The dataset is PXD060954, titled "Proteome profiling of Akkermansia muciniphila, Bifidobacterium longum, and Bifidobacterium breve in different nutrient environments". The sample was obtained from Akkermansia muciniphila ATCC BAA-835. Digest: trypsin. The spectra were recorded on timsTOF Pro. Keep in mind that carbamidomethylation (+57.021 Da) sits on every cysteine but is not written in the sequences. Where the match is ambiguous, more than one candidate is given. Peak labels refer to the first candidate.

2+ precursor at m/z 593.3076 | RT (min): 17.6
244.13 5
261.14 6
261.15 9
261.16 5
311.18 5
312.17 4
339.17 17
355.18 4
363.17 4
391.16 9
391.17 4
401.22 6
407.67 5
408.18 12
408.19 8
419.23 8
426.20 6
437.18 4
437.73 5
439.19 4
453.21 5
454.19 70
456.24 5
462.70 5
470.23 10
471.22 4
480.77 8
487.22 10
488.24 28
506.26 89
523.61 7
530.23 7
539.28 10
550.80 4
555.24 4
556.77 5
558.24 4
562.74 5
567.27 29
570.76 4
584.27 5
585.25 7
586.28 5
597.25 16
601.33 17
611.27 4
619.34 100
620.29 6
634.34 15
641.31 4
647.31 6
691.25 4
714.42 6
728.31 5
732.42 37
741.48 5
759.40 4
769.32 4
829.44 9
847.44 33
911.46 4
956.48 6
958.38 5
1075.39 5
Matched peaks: 261.16 (y2 +NK), 419.23 (y4 +SA), 506.26 (y5 +S), 619.34 (y6 +I), 732.42 (y7 +L), 847.44 (y8 +D), 480.77 (y9^2 +I), 339.17 (b3 +[-17.0265]-QNI), 454.19 (b4 +D), 567.27 (b5 +L), 244.13 (y2-NH3), 401.22 (y4-H2O), 488.24 (y5-H2O), 601.33 (y6-H2O), 714.42 (y7-H2O), 829.44 (y8-H2O), 426.20 (a4), 539.28 (a5), 456.24 (int(NIDL))
Proposed sequence: [-17.0265]-QNIDLISSANK (prob. 99%)
Molecular formula: C50H84N14O19 | Error: -2.6 ppm | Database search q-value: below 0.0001 | Protein's organism: Akkermansia muciniphila | Neutral mass: 1184.601 Da